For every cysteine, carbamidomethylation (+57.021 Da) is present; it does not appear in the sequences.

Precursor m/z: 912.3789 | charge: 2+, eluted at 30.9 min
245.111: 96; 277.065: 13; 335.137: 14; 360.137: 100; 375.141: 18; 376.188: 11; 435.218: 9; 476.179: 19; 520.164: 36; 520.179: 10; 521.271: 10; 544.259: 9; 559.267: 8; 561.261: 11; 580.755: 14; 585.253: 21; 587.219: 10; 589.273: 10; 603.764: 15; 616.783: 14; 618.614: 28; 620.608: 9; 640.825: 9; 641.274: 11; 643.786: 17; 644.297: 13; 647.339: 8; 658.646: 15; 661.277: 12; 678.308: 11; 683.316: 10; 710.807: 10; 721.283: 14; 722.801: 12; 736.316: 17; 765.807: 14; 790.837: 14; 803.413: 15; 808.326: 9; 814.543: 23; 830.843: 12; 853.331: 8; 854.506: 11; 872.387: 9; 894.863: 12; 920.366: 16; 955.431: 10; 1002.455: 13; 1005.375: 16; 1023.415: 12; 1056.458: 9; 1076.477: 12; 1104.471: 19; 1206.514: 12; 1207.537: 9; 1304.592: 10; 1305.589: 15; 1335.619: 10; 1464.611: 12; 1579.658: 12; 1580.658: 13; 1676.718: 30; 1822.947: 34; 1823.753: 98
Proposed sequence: GGYHGDTLATMTVCDPE (0.99)
Molecular formula: C75H114N20O29S2; Precursor error: -3.8 ppm; Cleavages seen: 8 of 16; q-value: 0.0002; Source protein: Adenosylmethionine-8-amino-7-oxononanoate aminotransferase (bioA, A0A0H3C742); Protein positions: 144-160; Observed mass: 1822.743 Da; Termini: one end was not made by the enzyme
Peaks accounted for: y2 at 245.111, y3 at 360.137, TVCD internal at 476.179, y4 at 520.164, b6 at 587.219, b13-H2O++ at 643.786, b9 at 872.387, b10-H2O at 955.431, y9 at 1023.415, a11 at 1076.477, b11 at 1104.471, b13 at 1304.592, b13 isotope at 1305.589, b14 at 1464.611, b15 at 1579.658, b15 isotope at 1580.658, b16 at 1676.718, p at 1823.753

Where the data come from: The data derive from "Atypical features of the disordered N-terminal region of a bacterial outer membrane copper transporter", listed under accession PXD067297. The sample was taken from Caulobacter vibrioides NA1000. Conditions of this sample: strain: NA1000; medium: PYE. Protein digestion was performed with trypsin. Run on timsTOF Pro.